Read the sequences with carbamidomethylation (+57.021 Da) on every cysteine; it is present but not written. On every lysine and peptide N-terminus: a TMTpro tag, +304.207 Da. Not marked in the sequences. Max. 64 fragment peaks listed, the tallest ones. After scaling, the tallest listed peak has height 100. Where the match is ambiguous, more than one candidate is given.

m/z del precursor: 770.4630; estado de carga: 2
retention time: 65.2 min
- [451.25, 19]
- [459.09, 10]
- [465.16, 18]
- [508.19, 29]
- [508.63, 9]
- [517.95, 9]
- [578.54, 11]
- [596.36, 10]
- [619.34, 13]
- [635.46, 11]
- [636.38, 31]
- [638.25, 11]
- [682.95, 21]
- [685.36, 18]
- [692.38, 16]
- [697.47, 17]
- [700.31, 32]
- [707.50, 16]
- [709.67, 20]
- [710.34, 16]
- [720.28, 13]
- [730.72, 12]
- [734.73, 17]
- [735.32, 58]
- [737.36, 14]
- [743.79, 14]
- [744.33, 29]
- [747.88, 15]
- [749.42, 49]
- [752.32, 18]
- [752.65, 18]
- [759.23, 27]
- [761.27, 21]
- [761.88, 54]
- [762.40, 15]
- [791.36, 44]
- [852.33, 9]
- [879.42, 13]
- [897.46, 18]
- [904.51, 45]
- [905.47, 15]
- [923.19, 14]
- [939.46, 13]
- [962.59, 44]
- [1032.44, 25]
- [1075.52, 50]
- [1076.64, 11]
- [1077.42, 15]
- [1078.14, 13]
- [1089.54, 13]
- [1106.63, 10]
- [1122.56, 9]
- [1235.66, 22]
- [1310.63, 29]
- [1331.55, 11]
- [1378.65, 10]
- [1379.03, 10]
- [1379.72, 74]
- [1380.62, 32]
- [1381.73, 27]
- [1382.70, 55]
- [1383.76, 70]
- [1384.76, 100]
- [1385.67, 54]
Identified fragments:
m/z 761.88: p-18(2+)
m/z 1075.52: y8
m/z 749.42: y4
m/z 904.51: b6
m/z 791.36: b5
m/z 962.59: y7
m/z 636.38: y3
m/z 508.19: y2
m/z 1032.44: b7
m/z 451.25: y1
m/z 465.16: b1
m/z 692.38: b4
m/z 1089.54: b8
m/z 619.34: y3-17
m/z 1076.64: y8 isotope
m/z 635.46: b3
Possible identities:
1) CLGGVIQGK 99%
Mods: only the fixed ones; Formula: C55[13C]14H120N14[15N]4O18S; Precursor error: +1.0 ppm; Matched intensity: 30%; From protein: Fructose-1,6-bisphosphatase (KY5_5173c, A0A291QEP9); Taxon: Streptomyces formicae; Residues the ladder does not order: none

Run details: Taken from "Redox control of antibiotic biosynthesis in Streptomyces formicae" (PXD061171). The specimen is from Streptomyces formicae. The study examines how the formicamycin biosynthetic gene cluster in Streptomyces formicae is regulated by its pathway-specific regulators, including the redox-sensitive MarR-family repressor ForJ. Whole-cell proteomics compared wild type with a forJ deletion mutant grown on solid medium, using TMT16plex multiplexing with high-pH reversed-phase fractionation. Conditions of this sample: material: whole-cell biomass; medium: SFM agar; time: 5 days growth. The digest was prepared with trypsin. The instrument in this experiment was Orbitrap Eclipse; ions were fragmented by CID. Fragment m/z values are accurate only to about 0.5.